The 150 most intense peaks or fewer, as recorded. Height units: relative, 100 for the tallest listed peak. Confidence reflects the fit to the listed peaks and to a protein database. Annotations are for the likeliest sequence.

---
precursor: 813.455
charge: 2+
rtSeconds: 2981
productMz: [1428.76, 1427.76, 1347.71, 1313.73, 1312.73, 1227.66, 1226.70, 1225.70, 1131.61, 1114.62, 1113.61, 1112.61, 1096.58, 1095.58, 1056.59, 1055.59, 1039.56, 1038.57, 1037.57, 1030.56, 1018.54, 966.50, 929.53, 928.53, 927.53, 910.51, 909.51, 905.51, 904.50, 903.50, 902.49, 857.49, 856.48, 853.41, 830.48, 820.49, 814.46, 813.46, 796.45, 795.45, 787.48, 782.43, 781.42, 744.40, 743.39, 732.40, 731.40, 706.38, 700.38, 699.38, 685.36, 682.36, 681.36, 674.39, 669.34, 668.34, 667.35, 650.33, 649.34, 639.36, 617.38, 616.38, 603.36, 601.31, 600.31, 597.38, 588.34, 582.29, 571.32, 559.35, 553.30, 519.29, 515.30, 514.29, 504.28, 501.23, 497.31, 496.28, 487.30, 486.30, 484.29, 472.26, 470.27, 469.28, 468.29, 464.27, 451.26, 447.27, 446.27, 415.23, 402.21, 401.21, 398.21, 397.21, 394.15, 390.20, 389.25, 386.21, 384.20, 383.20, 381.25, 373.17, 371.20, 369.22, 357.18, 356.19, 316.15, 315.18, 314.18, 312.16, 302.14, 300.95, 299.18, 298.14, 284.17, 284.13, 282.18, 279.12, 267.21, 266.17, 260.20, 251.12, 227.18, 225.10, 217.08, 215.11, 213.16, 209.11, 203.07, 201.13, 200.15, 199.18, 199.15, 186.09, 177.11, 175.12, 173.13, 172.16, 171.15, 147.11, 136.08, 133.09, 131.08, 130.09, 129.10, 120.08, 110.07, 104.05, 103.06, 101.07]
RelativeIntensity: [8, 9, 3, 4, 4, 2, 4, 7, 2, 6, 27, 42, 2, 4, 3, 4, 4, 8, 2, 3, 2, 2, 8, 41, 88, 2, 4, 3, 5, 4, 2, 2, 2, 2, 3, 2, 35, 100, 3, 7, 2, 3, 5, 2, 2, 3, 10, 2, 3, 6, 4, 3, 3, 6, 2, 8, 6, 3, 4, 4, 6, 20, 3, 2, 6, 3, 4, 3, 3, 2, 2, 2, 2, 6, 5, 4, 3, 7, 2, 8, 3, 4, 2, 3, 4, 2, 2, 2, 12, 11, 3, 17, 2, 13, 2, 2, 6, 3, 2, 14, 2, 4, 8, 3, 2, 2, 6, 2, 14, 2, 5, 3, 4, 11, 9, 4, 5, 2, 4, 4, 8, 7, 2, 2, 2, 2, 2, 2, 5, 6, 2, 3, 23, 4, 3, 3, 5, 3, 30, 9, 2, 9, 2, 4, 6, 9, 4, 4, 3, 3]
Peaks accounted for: y1 = 147.11 | y2 = 260.20 | y4 = 446.27 | y6 = 616.38 | y7 = 731.40 | y8 = 830.48 | y9 = 927.53 | y9^2 = 464.27 | y10 = 1055.59 | y11 = 1112.61 | y12 = 1225.70 | y13 = 1312.73 | y14 = 1427.76 | b2 = 199.15 | b3 = 314.18 | b4 = 401.21 | b5 = 514.29 | b6 = 571.32 | b7 = 699.38 | y1-H2O = 129.10 | y1-NH3 = 130.09 | y9-H2O = 909.51 | y10-H2O = 1037.57 | y10-NH3 = 1038.57 | y10-H2O^2 = 519.29 | y11-NH3 = 1095.58 | b4-H2O = 383.20 | b5-H2O = 496.28 | b6-H2O = 553.30 | b7-H2O = 681.36 | a2 = 171.15 | a5 = 486.30 | internal SL-CO = 173.13 | internal GQ = 186.09 | internal SL = 201.13 | internal N(deam)S = 203.07 | internal VN(deam) = 215.11 | internal VN(deam)S-H2O = 284.13 | internal N(deam)SL-H2O = 298.14 | internal LGQ = 299.18 | internal VN(deam)S = 302.14 | internal PVD = 312.16 | internal N(deam)SL = 316.15 | internal GLGE = 357.18 | internal SLGQ = 386.21 | internal VN(deam)SL = 415.23 | immonium Q = 101.07 | a2 13C = 172.16 | b2 13C = 200.15 | b3 13C = 315.18 | b4-H2O 13C = 384.20 | b4 13C = 402.21 | y4 13C = 447.27 | a5 13C = 487.30 | b5 13C = 515.30 | y6 13C = 617.38 | b7 13C = 700.38 | y7 13C = 732.40 | y9-H2O 13C = 910.51 | y9 13C = 928.53 | y9 13C2 = 929.53 | y10-NH3 13C = 1039.56 | y10 13C = 1056.59 | y11-NH3 13C = 1096.58 | y11 13C = 1113.61 | y11 13C2 = 1114.62 | y12 13C = 1226.70 | y13 13C = 1313.73 | y14 13C = 1428.76
Matches: {"VVN(deam)SLGQPVDGLGEIK": "high, 99%"}
Chemical formula: C71H120N18O25 | Theoretical neutral mass: 1624.8672 Da | Bond coverage: 12 of 15 | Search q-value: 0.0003 | Measured neutral mass: 1624.895 Da | Stretches of unproven order: G11-L12, G13-E14

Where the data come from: Cells lysed in 8 M urea by bead beating, reduced (DTT), alkylated (chloroacetamide), trypsin digested, desalted; nanoLC C18 50 min gradient on Q Exactive HF-X, DDA, HCD, positive mode, label-free quantification. Digestion enzyme: trypsin. The measurements used Q Exactive HF-X as the mass spectrometer and HCD for fragmentation.